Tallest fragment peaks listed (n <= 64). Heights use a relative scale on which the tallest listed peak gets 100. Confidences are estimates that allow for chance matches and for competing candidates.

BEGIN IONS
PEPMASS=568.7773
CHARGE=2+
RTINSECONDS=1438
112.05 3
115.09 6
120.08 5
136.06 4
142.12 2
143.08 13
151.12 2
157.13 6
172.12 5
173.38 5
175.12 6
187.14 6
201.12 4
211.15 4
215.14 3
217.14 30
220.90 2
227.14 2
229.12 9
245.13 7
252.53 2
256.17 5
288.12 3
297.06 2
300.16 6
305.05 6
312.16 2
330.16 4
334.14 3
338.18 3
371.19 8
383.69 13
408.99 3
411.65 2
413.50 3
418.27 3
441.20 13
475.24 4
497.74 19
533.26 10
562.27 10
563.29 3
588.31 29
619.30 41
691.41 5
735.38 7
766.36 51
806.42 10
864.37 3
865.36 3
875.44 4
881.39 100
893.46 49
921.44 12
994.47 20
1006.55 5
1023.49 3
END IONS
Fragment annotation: 881.39 [y_7], 766.36 [y_6], 619.30 [y_5], 994.47 [y_8], 497.74 [y_8^2+], 143.08 [b_2], 383.69 [y_6^2+], 441.20 [y_7^2+], 562.27 [y_4], 533.26 [y_9^2+], 229.12 [internal ID], 371.19 [b_4], 115.09 [a_2], 175.12 [y_1], 300.16 [internal AID], 120.08 [immonium F], 256.17 [b_3], 201.12 [internal ID-28], 475.24 [y_3], 864.37 [y_7-17], 338.18 [y_2]
Best match: AAIDFGSHYR
ID confidence: 0.99
Elemental formula: C51H73N15O15; Monoisotopic mass: 1135.5411 Da; Backbone bonds with an ion: 9 of 9; Protein match: Ureidoglycolate lyase (FEAC_00460, A0A0D8FY25); Residues: 14-23; Organism: Ferrimicrobium acidiphilum; Observed mass: 1135.540 Da; Order not fixed by the main ion series: none

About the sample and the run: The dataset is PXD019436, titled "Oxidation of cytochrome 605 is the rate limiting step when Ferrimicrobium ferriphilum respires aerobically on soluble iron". Biological source: Ferrimicrobium acidiphilum DSM 19497. Sample conditions: strain: DSM 19497; material: cells. The protein sample was treated with trypsin for digestion. Instrument: Orbitrap Fusion; fragmentation: HCD.